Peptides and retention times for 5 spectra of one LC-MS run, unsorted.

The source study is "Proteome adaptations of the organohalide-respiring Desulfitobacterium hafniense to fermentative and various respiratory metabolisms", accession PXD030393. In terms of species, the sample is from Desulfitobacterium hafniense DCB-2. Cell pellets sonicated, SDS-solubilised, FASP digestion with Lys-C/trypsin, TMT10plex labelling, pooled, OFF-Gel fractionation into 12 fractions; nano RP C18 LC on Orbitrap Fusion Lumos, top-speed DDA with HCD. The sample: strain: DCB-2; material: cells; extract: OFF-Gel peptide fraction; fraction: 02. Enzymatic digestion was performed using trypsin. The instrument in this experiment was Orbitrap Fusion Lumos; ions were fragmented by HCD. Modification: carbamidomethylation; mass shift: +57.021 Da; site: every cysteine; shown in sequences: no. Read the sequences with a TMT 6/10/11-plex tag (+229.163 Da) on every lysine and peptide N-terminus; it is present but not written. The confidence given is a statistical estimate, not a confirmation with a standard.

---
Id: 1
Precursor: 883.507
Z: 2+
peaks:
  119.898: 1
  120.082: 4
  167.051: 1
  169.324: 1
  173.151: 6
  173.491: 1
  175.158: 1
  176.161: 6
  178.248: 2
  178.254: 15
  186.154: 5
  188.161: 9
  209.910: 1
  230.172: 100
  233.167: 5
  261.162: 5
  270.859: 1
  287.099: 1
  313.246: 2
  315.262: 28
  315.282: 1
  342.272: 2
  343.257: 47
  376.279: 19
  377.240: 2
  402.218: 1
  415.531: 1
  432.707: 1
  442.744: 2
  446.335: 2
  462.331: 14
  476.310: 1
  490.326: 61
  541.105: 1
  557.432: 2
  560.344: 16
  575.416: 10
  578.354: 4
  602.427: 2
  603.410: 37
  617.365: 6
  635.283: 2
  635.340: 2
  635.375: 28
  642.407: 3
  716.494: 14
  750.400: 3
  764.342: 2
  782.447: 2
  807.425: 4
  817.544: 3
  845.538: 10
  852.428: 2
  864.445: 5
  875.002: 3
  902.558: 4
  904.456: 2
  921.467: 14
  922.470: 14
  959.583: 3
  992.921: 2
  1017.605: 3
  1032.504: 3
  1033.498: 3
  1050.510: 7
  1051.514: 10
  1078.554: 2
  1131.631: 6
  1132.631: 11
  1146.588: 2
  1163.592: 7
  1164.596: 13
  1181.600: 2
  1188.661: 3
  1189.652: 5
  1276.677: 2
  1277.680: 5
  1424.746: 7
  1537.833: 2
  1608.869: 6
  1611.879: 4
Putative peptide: LFILEGGGDGW[Oxidation]K
Assignment confidence: highly likely
Runners-up: none
Annotation: {"y1": 376.279, "y2": 578.354, "y3": 635.375, "y4": 750.400, "y5": 807.425, "y6": 864.445, "y7": 921.467, "y8": 1050.510, "y9": 1163.592, "y10": 1276.677, "b1": 343.257, "b2": 490.326, "b3": 603.410, "b4": 716.494, "b5": 845.538, "b6": 902.558, "b7": 959.583, "b9": 1131.631, "b10": 1188.661, "y2-18": 560.344, "y3-18": 617.365, "y8-18": 1032.504, "a1": 315.262, "a2": 462.331, "a3": 575.416, "a5": 817.544, "internal FI-28": 233.167, "internal FI": 261.162, "internal GGGD": 287.099, "imm F": 120.082, "intact tag": 230.172, "y7 M+1": 922.470}
RT: 108.8 min

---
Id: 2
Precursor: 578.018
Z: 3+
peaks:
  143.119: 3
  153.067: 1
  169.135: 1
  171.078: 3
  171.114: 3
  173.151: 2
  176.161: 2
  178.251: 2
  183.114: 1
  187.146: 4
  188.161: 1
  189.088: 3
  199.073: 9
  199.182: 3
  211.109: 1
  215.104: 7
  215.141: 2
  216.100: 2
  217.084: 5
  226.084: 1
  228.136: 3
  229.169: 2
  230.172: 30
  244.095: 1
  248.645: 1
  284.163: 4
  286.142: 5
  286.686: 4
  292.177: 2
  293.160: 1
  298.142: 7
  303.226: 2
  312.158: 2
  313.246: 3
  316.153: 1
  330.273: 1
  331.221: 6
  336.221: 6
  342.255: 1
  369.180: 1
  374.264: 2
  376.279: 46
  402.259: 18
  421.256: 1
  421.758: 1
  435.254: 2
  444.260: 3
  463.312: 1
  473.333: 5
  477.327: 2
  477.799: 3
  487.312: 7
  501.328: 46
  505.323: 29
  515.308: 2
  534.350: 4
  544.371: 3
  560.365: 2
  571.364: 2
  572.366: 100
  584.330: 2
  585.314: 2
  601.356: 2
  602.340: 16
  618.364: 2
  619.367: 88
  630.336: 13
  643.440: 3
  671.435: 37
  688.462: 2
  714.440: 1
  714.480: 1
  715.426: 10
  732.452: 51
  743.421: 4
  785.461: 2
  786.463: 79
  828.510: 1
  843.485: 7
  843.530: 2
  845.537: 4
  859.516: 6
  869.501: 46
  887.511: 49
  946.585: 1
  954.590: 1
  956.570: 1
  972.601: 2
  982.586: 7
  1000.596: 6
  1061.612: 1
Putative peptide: TAVAVDTIINQ[Deamidated]K
Assignment confidence: almost certain
Runners-up: none
Annotation: {"y1": 376.279, "y2": 505.323, "y3": 619.367, "y4": 732.452, "y5": 845.537, "y6": 946.585, "y7": 1061.612, "b1": 331.221, "b2": 402.259, "b3": 501.328, "b4": 572.366, "b5": 671.435, "b6": 786.463, "b7": 887.511, "b8": 1000.596, "y2-18": 487.312, "y3-18": 601.356, "y3-17": 602.340, "y4-18": 714.440, "y4-17": 715.426, "y5-17": 828.510, "b7-18": 869.501, "b8-18": 982.586, "a1": 303.226, "a2": 374.264, "a3": 473.333, "a4": 544.371, "a5": 643.440, "a7": 859.516, "a8": 972.601, "internal AV-28": 143.119, "internal AV": 171.114, "internal TI-28": 187.146, "internal DT-28": 189.088, "internal DT-18": 199.073, "internal VD": 215.104, "internal TI": 215.141, "internal NQ[Deamidated]-28": 216.100, "internal DT": 217.084, "internal IN": 228.136, "internal NQ[Deamidated]": 244.095, "internal AVD": 286.142, "internal VDT-18": 298.142, "internal VDT": 316.153, "intact tag": 230.172}
RT: 93.1 min

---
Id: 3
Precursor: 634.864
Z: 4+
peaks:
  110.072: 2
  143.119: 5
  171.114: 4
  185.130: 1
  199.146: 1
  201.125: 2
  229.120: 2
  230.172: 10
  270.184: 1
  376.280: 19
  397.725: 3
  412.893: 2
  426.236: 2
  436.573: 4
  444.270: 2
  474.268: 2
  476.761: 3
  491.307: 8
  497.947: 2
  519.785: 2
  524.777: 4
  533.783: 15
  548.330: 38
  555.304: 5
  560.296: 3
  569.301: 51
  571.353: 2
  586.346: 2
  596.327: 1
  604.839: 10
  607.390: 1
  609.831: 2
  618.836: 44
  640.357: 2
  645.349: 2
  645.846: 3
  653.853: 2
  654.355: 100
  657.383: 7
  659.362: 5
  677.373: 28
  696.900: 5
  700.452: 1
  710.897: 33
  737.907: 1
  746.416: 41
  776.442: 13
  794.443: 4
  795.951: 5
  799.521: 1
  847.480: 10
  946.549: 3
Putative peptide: VDAAAHGTNAVAIAVVAVQ[Deamidated]GDK
Assignment confidence: almost certain
Runners-up: none
Annotation: {"y1": 376.280, "y2": 491.307, "y3": 548.330, "y4": 677.373, "y5": 776.442, "y6": 847.480, "y7": 946.549, "b2": 444.270, "b4": 586.346, "b5": 657.383, "b6": 794.443, "b6^2+": 397.725, "b7^2+": 426.236, "b8^2+": 476.761, "b9^2+": 533.783, "b10^2+": 569.301, "b11^2+": 618.836, "b12^2+": 654.355, "b13^2+": 710.897, "b14^2+": 746.416, "b15^2+": 795.951, "y4-18": 659.362, "b9-18^2+": 524.777, "b10-18^2+": 560.296, "b11-18^2+": 609.831, "b12-18^2+": 645.349, "b12-17^2+": 645.846, "b14-17^2+": 737.907, "internal AV-28": 143.119, "internal AV": 171.114, "internal AI": 185.130, "internal VV": 199.146, "internal VQ[Deamidated]-28": 201.125, "internal VQ[Deamidated]": 229.120, "internal AVV": 270.184, "imm H": 110.072, "intact tag": 230.172}
RT: 101.2 min

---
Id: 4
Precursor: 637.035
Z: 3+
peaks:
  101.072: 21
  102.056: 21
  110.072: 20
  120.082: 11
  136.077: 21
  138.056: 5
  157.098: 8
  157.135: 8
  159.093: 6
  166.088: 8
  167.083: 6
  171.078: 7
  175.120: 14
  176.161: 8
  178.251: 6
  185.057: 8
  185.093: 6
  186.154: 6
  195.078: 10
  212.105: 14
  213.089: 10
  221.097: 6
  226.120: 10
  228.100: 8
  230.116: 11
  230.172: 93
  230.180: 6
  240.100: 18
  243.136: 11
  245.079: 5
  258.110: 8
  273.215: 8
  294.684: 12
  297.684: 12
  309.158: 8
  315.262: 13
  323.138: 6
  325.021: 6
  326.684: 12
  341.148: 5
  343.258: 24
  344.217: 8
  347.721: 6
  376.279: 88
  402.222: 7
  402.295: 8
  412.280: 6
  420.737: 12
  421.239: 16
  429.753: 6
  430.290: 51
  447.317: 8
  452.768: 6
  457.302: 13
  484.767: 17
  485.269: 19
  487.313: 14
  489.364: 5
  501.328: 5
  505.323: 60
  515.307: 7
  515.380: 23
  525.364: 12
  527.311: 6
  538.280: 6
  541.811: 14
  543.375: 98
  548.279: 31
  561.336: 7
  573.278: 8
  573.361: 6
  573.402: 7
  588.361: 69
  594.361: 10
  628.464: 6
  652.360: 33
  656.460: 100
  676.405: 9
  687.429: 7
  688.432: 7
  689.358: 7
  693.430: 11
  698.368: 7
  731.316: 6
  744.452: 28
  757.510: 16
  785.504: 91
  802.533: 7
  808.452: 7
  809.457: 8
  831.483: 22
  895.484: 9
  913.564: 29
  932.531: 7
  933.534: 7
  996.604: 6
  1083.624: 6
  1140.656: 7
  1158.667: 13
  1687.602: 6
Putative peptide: LSILEQTSGVM[Oxidation]EK
Assignment confidence: almost certain
Runners-up: none
Annotation: {"y1": 376.279, "y2": 505.323, "y3": 652.360, "y3^2+": 326.684, "y5": 808.452, "y6": 895.484, "b1": 343.258, "b2": 430.290, "b3": 543.375, "b4": 656.460, "b5": 785.504, "b6": 913.564, "b9": 1158.667, "y2-18": 487.313, "y3-64": 588.361, "y3-64^2+": 294.684, "y4-64": 687.429, "y5-64": 744.452, "y6-64": 831.483, "y7-64": 932.531, "b2-18": 412.280, "b3-18": 525.364, "b7-18": 996.604, "b9-18": 1140.656, "a1": 315.262, "a2": 402.295, "a3": 515.380, "a4": 628.464, "a5": 757.510, "internal GV": 157.098, "internal QT-18": 212.105, "internal QT": 230.116, "internal EQ-18": 240.100, "internal LE": 243.136, "internal EQ": 258.110, "imm Q": 101.072, "imm E": 102.056, "intact tag": 230.172, "y7-64 M+1": 933.534}
RT: 95.1 min

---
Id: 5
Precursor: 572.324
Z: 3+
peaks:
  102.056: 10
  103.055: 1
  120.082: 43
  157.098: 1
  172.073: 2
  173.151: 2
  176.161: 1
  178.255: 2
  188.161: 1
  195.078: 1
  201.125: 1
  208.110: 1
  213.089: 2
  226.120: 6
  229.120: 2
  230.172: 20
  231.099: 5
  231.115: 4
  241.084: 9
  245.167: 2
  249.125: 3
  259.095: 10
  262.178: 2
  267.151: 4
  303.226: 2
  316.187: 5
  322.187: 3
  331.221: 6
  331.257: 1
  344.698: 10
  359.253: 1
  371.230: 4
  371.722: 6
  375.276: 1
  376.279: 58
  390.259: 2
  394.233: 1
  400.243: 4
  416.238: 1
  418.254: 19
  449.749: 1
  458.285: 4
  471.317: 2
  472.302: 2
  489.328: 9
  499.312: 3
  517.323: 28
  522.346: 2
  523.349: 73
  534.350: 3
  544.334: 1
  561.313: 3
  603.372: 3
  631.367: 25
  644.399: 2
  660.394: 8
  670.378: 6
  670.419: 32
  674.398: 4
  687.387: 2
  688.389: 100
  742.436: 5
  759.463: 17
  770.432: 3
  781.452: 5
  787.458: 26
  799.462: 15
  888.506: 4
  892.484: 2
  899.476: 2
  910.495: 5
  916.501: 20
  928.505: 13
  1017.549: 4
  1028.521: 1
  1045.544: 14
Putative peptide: TSVNGVEEFFK
Assignment confidence: almost certain
Runners-up: none
Annotation: {"y1": 376.279, "y2": 523.349, "y2^2+": 262.178, "y3": 670.419, "y4": 799.462, "y5": 928.505, "b1": 331.221, "b2": 418.254, "b3": 517.323, "b4": 631.367, "b5": 688.389, "b6": 787.458, "b7": 916.501, "b8": 1045.544, "y1-17": 359.253, "y4-18": 781.452, "y5-18": 910.495, "b2-18": 400.243, "b3-18": 499.312, "b5-18": 670.378, "b6-17": 770.432, "b7-17": 899.476, "b8-17": 1028.521, "a1": 303.226, "a2": 390.259, "a3": 489.328, "a4": 603.372, "a5": 660.394, "a6": 759.463, "a7": 888.506, "a8": 1017.549, "internal GV": 157.098, "internal NG": 172.073, "internal VE-28": 201.125, "internal VE": 229.120, "internal EE-28": 231.099, "internal EE-18": 241.084, "internal EE": 259.095, "imm E": 102.056, "imm F": 120.082, "intact tag": 230.172}
RT: 98.7 min